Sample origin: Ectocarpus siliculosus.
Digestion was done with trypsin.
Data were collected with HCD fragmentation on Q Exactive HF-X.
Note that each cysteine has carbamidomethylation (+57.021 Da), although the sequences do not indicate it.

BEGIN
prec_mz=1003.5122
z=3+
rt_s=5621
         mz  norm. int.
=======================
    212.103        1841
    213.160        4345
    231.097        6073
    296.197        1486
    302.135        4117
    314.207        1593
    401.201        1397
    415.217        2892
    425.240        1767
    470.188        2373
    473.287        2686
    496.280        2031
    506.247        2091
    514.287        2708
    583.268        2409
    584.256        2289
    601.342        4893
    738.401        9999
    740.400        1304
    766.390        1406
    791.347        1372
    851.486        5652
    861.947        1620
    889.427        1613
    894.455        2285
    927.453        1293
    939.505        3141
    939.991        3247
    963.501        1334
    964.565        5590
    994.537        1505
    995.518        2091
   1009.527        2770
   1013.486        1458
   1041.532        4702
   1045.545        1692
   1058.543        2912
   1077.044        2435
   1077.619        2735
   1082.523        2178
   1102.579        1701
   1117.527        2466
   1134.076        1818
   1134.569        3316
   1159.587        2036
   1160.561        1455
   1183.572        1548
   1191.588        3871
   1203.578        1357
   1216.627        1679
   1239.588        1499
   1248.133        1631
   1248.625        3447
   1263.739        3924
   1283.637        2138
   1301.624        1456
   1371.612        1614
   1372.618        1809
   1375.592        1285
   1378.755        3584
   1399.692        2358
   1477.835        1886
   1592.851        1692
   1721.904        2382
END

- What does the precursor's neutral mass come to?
  By the relation M = (m/z − 1.00728) × 3, M is 3007.515 Da.

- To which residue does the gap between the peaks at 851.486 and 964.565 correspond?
  The gap comes to 113.079. The residue that fits is leucine or isoleucine (L/I), residue mass 113.084.

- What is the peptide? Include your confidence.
  VLTEALDNAGM[+15.9949]GVEDVDWLLLHQANIR
Estimated confidence: secure, 99%

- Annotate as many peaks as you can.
  213.160 -> b2+, 231.097 -> int(TE), 296.197 -> b3-H2O+, 302.135 -> int(TEA), 314.207 -> b3+, 415.217 -> int(LTEA), 425.240 -> b4-H2O+, 473.287 -> y4+, 496.280 -> b5-H2O+, 514.287 -> b5+, 601.342 -> y5+, 738.401 -> y6+, 851.486 -> y7+, 939.505 -> y16++, 964.565 -> y8+, 1009.527 -> y18-CH4SO++, 1041.532 -> y18++, 1077.044 -> y19++, 1134.076 -> y20++, 1134.569 -> y20++ iso1, 1159.587 -> y21-CH4SO++, 1191.588 -> y21++, 1239.588 -> y22-NH3++, 1248.133 -> y22++, 1248.625 -> y22++ iso1, 1263.739 -> y10+, 1283.637 -> y23++, 1378.755 -> y11+, 1477.835 -> y12+, 1592.851 -> y13+, 1721.904 -> y14+
Further peaks fit a co-eluting peptide: NPEEIPFTSTGAEYVCESTGAFLTEEK [z=3] - 212.103 -> b2+, 470.188 -> b4+, 506.247 -> y4+, 894.455 -> y8+, 1371.612 -> y12+